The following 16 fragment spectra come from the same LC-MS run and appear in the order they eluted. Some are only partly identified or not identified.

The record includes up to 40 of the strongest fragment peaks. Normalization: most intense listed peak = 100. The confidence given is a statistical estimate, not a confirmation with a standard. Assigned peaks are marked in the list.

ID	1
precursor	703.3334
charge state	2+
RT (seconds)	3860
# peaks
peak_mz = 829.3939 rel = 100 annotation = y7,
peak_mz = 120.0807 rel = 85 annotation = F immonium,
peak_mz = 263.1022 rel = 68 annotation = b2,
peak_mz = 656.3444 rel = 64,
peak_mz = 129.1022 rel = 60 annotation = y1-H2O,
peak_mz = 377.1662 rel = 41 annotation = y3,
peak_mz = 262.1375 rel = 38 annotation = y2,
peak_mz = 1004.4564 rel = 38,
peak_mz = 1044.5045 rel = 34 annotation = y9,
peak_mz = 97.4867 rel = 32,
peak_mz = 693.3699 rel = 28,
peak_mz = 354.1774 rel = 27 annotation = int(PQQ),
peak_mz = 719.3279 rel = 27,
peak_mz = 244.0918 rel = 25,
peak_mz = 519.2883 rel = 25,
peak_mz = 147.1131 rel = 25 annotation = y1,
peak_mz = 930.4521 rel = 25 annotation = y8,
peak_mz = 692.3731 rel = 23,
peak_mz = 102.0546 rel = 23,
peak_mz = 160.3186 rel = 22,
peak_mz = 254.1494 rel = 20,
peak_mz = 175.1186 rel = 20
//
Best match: FDVNTPQQVN[+0.9840]DK
Est. probability: 0.98

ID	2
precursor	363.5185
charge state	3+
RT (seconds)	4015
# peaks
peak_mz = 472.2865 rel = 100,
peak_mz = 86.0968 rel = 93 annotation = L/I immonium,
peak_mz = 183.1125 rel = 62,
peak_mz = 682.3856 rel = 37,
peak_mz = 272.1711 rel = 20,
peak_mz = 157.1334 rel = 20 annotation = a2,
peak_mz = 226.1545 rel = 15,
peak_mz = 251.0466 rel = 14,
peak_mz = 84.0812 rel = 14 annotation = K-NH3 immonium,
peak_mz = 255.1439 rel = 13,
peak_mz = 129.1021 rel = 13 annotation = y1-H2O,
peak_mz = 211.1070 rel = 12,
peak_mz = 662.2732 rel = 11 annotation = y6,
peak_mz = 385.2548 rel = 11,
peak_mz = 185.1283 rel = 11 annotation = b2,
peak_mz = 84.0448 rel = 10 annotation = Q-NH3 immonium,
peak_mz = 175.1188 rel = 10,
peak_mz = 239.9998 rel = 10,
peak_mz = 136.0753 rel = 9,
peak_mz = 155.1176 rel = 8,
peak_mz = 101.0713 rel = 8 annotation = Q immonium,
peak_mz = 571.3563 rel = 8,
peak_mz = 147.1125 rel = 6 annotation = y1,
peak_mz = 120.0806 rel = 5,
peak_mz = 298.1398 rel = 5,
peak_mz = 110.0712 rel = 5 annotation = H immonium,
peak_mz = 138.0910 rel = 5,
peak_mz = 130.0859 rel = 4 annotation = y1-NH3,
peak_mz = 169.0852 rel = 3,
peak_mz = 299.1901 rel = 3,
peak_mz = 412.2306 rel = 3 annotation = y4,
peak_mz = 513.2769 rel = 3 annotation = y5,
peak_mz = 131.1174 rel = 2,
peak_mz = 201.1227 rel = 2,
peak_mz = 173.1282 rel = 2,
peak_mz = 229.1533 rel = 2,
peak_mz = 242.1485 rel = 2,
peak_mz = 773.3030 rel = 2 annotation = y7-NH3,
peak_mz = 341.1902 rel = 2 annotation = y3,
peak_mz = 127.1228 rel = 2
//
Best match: LALQC[+45.9877]TAGHK at M+1
Est. probability: 0.95

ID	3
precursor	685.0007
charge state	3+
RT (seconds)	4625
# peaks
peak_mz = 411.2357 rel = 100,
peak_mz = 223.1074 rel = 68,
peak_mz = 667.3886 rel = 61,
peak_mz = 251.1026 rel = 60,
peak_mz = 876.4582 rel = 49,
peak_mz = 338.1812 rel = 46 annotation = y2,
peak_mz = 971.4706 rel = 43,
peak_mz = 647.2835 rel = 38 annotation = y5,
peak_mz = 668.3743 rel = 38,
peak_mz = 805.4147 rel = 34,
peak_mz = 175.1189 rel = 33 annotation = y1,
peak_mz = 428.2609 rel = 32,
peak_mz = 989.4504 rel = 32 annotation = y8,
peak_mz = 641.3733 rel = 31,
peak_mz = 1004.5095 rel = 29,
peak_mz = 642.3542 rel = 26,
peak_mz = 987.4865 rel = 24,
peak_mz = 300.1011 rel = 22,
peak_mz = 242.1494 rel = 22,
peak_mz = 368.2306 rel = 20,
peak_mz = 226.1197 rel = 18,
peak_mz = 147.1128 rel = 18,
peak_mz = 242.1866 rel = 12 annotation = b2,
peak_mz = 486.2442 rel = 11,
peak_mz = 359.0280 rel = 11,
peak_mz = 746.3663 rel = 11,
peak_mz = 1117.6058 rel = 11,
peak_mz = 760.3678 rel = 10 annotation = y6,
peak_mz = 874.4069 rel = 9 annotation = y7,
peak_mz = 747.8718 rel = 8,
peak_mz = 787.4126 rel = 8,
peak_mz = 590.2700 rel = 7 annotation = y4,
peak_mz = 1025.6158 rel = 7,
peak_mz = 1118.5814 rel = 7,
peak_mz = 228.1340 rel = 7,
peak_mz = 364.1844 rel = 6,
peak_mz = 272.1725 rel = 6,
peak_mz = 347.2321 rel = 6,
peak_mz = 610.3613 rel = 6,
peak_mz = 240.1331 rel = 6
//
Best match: LKETSNYNIDNLGHDYR at M+1
Est. probability: 0.98

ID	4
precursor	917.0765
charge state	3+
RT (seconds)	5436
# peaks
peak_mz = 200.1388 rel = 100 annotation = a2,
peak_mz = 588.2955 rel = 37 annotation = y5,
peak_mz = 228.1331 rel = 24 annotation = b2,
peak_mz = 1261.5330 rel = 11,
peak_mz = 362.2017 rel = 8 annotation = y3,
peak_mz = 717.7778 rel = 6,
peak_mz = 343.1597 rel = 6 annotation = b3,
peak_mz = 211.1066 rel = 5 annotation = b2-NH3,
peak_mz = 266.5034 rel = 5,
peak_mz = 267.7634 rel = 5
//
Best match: NIDEDVNNLTATTDEEDRDPESQK at M+1
Est. probability: 0.55
Alternatives: anything else (confidence 0.45)

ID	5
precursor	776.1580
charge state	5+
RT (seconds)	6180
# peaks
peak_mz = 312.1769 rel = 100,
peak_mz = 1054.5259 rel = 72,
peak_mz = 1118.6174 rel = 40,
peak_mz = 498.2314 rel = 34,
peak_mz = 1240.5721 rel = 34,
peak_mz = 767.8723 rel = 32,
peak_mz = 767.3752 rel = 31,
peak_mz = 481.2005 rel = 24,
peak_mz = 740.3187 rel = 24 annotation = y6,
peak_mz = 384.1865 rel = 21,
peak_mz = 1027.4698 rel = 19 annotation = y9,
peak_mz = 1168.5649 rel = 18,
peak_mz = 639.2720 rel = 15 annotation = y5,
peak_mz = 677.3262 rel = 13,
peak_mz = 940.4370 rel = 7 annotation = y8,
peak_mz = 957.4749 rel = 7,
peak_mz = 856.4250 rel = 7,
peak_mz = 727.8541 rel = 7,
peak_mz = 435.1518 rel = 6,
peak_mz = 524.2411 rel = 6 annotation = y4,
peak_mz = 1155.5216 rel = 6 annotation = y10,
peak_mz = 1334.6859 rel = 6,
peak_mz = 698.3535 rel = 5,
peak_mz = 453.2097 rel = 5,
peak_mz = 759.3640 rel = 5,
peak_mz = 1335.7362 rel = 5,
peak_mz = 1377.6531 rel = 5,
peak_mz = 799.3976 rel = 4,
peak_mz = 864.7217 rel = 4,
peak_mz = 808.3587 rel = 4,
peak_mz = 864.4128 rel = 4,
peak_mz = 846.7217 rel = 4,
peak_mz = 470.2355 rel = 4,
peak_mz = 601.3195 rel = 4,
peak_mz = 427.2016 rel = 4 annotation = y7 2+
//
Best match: GKPADKANEDDLKPPSQHEAC[+45.9877]GNSALQSSITDFSDR at M+2
Est. probability: 0.45
Alternatives: GKPADKANEDDLKPPSQHEAC[+45.9877]GN[+0.9840]SALQSSITDFSDR at M+1 (confidence 0.05); GKPADKAN[+0.9840]EDDLKPPSQHEAC[+45.9877]GNSALQSSITDFSDR at M+1 (confidence 0.05); anything else (confidence 0.45)
The extra dalton could be deamidation or an isotope peak.

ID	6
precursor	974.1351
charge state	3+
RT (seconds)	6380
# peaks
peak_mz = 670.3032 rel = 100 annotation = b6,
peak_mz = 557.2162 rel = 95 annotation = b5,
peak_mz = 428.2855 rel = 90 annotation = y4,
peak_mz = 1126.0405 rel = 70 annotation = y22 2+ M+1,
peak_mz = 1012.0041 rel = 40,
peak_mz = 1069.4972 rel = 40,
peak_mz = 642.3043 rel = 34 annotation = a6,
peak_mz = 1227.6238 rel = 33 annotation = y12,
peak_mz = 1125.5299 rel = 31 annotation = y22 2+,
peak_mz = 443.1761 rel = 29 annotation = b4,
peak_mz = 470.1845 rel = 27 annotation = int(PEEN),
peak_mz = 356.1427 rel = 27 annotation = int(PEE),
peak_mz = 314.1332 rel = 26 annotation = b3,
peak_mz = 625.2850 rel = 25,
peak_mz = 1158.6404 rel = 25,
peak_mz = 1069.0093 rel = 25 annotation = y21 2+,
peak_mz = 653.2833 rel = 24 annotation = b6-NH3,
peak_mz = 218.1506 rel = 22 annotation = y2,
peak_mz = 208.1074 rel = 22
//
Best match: SPEENIIN[+0.9840]GSEIGVDHGEAAEVNEPLAK at M+1
Est. probability: 0.90

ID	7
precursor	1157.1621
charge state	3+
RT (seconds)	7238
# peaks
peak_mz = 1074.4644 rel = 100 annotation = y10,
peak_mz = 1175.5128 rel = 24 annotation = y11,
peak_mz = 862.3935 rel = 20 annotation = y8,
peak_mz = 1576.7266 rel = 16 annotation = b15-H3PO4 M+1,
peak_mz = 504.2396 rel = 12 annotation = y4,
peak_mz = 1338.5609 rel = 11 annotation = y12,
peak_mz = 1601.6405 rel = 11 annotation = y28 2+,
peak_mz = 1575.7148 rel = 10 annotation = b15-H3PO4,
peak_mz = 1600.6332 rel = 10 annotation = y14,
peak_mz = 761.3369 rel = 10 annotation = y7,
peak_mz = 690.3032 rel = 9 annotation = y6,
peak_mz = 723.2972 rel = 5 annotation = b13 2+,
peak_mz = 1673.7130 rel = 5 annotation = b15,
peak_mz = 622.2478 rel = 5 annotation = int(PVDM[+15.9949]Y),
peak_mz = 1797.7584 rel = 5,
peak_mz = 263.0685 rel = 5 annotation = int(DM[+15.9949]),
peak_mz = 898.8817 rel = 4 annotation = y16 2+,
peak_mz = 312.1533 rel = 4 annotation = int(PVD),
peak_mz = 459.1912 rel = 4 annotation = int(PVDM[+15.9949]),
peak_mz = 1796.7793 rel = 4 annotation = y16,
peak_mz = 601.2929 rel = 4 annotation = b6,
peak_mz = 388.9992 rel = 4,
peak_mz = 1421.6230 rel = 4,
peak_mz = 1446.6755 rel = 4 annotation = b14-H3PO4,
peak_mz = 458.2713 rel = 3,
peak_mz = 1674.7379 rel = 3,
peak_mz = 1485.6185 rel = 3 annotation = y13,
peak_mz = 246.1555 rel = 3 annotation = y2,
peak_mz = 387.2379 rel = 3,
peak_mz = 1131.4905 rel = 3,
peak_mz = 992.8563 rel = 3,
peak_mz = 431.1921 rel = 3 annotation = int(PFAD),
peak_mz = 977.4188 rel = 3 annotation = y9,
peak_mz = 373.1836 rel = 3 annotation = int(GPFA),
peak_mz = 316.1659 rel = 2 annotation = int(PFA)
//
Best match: IGPFADAS[+79.9663]YKEGEVEPVDM[+15.9949]YTPDTAADEEAR
Est. probability: 0.90

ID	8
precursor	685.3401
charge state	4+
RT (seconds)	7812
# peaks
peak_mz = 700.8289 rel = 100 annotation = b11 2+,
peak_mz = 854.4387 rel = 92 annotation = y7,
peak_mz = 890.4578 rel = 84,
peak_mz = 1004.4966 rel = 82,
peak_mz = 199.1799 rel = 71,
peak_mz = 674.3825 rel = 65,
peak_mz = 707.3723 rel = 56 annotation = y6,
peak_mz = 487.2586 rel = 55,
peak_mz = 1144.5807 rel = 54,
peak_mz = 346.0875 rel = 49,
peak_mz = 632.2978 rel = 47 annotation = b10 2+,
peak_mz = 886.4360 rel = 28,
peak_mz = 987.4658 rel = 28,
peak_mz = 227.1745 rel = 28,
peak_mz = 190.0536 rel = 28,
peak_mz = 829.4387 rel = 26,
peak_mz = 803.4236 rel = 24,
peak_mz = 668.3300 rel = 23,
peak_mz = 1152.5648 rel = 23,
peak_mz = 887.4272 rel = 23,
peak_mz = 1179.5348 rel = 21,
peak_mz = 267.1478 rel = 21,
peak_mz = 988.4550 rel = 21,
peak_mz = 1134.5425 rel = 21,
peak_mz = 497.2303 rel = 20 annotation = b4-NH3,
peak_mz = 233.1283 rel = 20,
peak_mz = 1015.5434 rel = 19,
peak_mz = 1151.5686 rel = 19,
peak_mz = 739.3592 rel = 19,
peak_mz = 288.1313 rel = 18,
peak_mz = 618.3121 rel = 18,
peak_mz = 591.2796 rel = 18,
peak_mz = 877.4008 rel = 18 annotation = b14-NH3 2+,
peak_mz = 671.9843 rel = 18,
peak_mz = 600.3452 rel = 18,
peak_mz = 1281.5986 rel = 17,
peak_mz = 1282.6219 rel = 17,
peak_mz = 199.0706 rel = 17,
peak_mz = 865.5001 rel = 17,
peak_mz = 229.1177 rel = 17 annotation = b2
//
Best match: LDRERPC[+45.9877]SFIHQNQLFFVNAEK at M+1
Est. probability: 0.60
Alternatives: anything else (confidence 0.40)

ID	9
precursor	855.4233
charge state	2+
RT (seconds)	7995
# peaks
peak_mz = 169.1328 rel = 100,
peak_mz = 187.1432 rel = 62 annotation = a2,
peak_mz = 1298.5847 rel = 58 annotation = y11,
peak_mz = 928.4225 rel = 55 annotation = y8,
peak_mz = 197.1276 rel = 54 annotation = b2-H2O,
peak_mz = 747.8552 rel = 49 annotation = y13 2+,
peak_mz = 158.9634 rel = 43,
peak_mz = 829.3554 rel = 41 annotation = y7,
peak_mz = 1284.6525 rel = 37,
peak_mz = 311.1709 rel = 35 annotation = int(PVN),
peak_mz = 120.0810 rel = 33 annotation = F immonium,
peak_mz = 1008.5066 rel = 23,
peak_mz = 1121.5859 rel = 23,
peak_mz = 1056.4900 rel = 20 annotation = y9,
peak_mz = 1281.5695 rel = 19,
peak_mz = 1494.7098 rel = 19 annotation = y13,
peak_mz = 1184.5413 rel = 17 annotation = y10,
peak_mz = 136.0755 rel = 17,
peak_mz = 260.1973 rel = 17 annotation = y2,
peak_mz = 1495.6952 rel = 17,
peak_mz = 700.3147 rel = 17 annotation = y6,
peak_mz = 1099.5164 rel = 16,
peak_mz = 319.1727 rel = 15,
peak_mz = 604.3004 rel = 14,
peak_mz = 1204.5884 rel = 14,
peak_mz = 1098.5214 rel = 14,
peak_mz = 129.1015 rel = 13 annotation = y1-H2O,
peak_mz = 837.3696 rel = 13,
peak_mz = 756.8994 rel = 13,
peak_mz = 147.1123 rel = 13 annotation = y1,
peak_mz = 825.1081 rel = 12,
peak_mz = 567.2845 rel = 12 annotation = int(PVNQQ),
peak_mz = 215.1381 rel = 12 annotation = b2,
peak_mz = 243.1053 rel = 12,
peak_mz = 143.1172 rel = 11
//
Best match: TLPVNQQVESC[+45.9877]GFLK at M+1
Est. probability: 0.99

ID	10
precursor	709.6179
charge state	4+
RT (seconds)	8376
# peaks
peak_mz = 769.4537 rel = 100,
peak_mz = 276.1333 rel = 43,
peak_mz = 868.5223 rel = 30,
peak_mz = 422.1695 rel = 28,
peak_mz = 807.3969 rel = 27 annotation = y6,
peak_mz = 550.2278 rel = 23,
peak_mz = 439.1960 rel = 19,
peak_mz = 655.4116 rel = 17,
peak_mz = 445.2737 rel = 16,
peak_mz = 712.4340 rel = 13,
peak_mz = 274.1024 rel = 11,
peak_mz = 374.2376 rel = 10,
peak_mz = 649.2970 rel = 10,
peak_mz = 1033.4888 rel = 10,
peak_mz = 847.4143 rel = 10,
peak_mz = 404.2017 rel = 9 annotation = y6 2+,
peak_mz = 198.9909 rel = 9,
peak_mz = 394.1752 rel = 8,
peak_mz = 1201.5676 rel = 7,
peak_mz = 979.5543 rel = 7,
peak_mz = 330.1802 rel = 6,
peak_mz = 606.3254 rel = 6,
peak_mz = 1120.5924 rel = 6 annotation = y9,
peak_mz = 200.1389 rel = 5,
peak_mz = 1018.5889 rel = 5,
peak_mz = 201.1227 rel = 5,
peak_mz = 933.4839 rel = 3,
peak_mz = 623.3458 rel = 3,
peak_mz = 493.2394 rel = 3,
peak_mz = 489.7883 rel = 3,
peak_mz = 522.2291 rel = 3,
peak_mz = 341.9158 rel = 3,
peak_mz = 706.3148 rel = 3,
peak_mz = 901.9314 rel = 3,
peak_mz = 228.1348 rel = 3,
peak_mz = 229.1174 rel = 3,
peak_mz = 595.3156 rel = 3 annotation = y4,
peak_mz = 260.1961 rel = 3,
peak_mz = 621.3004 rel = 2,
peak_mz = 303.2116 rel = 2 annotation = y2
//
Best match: KIEELYHLMSDQNLSLLPDYEKR at M+1
Est. probability: 0.55
Alternatives: anything else (confidence 0.45)

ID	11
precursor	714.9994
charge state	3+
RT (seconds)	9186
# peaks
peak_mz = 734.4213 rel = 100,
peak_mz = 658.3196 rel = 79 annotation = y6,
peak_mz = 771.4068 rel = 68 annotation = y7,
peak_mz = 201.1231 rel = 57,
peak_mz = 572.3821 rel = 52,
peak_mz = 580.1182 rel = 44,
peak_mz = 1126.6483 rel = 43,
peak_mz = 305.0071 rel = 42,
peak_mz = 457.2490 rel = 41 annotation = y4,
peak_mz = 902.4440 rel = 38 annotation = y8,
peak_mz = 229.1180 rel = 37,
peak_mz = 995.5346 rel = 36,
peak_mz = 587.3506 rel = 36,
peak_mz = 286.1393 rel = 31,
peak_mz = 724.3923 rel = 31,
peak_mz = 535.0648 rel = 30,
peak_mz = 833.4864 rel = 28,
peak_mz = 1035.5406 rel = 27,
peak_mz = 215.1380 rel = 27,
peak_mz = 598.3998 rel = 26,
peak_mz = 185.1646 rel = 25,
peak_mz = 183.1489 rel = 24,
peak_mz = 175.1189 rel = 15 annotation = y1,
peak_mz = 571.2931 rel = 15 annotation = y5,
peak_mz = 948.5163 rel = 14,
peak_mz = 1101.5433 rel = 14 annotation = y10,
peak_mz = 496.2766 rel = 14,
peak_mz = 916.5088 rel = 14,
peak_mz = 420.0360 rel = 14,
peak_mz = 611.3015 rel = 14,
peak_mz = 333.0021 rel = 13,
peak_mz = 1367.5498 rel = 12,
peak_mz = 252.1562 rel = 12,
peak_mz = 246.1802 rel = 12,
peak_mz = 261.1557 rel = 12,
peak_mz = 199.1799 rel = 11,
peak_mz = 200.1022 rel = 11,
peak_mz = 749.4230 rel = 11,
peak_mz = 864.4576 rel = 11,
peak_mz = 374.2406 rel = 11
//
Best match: YSDAM[+15.9949]MNVLAQMISNPNAR at M+1
Est. probability: 0.45
Alternatives: YSDAMM[+15.9949]NVLAQMISNPNAR at M+1 (confidence 0.40)
The doubt is over which residue is modified.

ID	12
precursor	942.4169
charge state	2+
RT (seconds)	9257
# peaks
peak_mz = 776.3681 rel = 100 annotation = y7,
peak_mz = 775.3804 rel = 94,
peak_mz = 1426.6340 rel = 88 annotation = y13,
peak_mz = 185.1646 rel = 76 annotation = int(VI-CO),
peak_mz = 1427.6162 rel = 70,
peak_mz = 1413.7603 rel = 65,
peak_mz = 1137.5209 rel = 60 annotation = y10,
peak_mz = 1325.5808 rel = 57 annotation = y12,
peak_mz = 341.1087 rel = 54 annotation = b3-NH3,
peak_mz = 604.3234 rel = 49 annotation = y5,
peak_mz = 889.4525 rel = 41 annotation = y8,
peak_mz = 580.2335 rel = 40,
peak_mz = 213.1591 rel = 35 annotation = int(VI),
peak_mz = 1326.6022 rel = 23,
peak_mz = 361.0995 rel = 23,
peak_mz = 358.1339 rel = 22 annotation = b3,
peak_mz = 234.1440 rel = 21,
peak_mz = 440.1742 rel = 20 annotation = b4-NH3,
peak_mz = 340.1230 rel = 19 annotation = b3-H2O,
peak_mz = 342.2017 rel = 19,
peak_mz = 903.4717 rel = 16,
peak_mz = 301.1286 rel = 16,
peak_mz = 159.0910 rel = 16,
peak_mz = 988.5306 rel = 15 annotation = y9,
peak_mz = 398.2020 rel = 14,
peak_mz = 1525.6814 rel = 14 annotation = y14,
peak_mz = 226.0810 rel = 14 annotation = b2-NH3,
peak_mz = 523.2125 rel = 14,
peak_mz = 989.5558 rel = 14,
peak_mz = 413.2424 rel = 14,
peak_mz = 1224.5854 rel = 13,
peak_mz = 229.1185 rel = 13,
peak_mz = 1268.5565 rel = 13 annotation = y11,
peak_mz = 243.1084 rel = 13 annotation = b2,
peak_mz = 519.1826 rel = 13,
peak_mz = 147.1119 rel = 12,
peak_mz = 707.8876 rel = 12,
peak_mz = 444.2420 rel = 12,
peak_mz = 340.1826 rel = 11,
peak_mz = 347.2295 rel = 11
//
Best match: QNDVTGMC[+45.9877]VIGDALNMR at M+1
Est. probability: 0.99

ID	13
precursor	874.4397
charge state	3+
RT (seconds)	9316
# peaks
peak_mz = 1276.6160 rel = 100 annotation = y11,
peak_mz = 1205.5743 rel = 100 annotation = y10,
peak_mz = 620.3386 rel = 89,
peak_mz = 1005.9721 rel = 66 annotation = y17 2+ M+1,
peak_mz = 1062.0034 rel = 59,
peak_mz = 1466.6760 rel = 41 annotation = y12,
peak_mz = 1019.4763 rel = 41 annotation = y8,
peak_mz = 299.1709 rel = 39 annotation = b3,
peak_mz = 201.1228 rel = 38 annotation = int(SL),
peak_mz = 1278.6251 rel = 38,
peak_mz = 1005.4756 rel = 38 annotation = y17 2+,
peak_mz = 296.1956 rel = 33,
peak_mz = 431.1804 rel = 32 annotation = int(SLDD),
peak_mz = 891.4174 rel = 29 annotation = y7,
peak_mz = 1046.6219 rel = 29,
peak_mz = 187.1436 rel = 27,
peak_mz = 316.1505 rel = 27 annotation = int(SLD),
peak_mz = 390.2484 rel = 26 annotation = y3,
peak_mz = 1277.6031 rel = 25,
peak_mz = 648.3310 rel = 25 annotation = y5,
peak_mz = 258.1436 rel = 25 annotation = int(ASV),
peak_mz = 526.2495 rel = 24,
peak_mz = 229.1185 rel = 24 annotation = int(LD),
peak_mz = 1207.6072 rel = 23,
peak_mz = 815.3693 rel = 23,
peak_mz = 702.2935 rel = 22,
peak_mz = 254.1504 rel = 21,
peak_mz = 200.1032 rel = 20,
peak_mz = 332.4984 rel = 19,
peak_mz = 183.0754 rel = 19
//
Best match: LGQSLLSLDDIW[+3.9949]ASVQQDEESRK
Est. probability: 0.40
Alternatives: anything else (confidence 0.60)

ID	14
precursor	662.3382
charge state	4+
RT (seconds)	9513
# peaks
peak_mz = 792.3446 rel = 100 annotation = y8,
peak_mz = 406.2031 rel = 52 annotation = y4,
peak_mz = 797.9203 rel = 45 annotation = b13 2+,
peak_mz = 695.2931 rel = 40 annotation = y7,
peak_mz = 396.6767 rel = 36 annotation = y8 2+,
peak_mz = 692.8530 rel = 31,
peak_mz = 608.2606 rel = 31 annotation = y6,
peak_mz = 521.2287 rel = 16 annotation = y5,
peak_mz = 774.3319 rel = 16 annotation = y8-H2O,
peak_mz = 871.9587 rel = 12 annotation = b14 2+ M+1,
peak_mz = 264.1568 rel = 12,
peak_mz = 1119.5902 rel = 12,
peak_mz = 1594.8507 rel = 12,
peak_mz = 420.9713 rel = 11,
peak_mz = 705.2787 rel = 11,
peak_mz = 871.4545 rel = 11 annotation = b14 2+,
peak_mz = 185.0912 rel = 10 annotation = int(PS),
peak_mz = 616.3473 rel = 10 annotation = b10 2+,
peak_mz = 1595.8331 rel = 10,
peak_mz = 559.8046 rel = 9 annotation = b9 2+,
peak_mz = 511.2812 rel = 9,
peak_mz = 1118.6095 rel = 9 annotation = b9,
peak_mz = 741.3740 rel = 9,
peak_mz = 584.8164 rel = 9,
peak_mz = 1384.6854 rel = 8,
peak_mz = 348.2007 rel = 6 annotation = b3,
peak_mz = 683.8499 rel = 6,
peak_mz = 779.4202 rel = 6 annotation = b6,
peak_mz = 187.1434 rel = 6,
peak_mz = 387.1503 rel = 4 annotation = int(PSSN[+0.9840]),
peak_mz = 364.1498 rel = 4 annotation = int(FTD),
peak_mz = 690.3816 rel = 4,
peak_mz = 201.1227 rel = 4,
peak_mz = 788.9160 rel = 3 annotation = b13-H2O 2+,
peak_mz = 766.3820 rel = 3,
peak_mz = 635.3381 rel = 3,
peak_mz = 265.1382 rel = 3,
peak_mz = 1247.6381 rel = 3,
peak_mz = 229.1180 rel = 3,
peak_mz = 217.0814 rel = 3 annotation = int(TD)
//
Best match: LPHQFRPIEIFTDFLPSSN[+0.9840]GSSR
Est. probability: 0.90

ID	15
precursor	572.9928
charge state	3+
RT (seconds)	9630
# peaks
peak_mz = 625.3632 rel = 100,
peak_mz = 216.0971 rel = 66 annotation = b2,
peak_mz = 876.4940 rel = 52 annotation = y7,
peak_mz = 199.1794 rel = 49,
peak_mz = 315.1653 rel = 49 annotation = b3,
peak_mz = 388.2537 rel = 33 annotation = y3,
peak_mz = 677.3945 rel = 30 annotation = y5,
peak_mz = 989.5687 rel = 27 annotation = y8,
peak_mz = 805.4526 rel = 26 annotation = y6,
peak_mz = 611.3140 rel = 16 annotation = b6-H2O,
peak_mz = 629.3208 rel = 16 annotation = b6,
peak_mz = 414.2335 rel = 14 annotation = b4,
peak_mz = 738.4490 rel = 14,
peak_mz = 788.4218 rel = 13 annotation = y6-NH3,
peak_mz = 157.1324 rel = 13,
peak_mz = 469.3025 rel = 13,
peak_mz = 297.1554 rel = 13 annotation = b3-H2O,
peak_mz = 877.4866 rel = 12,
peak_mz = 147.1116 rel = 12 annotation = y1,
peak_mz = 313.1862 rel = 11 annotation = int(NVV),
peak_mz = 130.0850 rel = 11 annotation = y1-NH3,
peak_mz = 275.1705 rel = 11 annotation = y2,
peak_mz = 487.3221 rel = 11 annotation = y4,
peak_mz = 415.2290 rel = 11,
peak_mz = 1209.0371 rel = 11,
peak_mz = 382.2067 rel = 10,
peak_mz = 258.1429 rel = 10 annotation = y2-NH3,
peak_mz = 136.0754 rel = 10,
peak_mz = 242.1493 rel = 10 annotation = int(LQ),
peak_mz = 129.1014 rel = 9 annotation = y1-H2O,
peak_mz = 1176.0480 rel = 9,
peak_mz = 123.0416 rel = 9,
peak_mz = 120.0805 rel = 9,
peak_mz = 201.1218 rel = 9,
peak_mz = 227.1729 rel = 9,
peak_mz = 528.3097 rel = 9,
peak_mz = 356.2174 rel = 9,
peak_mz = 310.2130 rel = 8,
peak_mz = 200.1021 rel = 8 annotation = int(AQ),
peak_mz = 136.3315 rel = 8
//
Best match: TNVVQSVLAQW[+3.9949]VLQK
Est. probability: 0.90

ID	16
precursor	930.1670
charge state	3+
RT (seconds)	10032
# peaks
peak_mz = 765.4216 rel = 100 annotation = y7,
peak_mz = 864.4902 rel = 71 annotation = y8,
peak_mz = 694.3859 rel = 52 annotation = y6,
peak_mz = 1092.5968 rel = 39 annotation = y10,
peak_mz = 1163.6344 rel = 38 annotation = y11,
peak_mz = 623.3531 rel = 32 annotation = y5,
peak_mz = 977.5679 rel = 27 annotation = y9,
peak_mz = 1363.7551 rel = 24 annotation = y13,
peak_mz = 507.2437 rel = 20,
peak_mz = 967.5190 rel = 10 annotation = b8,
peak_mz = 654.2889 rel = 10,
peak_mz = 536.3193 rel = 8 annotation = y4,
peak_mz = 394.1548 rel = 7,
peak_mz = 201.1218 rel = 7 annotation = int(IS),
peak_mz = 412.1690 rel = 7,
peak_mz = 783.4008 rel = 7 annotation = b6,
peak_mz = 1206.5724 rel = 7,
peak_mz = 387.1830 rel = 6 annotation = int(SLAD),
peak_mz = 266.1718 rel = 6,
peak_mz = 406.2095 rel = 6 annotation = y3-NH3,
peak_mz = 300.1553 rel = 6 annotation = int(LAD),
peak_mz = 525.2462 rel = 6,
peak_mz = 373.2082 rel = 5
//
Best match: LKNYTYLATENISLADLVAASIFTR at M+1
Est. probability: 0.75
Alternatives: LKNYTYLATEN[+0.9840]ISLADLVAASIFTR (confidence 0.15)
The extra dalton could be deamidation or an isotope peak.

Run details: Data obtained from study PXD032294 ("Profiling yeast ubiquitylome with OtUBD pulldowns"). Source species: Saccharomyces cerevisiae. Digested with trypsin. MS instrument: Q Exactive.